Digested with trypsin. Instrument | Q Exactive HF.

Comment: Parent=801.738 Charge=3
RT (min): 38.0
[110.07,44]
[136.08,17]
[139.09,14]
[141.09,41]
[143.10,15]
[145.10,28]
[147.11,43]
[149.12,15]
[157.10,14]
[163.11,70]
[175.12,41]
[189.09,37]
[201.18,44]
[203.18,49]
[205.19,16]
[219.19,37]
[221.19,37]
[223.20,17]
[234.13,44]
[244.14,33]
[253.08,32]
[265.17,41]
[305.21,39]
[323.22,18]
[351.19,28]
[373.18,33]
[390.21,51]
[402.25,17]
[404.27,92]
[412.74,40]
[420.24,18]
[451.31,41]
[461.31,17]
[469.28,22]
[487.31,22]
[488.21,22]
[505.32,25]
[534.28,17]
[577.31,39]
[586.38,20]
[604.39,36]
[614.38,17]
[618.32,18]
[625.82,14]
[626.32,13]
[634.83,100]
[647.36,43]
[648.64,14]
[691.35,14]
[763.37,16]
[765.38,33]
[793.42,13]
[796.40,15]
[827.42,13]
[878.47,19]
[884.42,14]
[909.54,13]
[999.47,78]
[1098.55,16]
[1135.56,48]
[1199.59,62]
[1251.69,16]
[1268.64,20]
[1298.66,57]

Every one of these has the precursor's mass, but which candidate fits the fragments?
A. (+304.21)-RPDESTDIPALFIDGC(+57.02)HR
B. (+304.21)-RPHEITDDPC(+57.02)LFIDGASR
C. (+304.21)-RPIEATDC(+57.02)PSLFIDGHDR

Candidate B: (+304.21)-RPHEITDDPC(+57.02)LFIDGASR. The matched b and y ions number 3 for A, 13 for B and 2 for C.

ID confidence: very high
Fragment annotation: 634.83 -> b(8)++; 390.21 -> y(4)+; 1135.56 -> y(10)+; 110.07 -> imm. H; 175.12 -> y(1)+; 412.74 -> b(4)++; 577.31 -> b(7)++; 373.18 -> y(4)-NH3+; 244.14 -> y(2)-H2O+; 765.38 -> y(7)+; 469.28 -> b(5)++; 488.21 -> y(5)-NH3+; 1268.64 -> b(8)+; 878.47 -> y(8)+; 618.32 -> y(6)+; 461.31 -> b(1)+; 763.37 -> b(10)++; 625.82 -> b(8)-H2O++; 626.32 -> b(8)-NH3++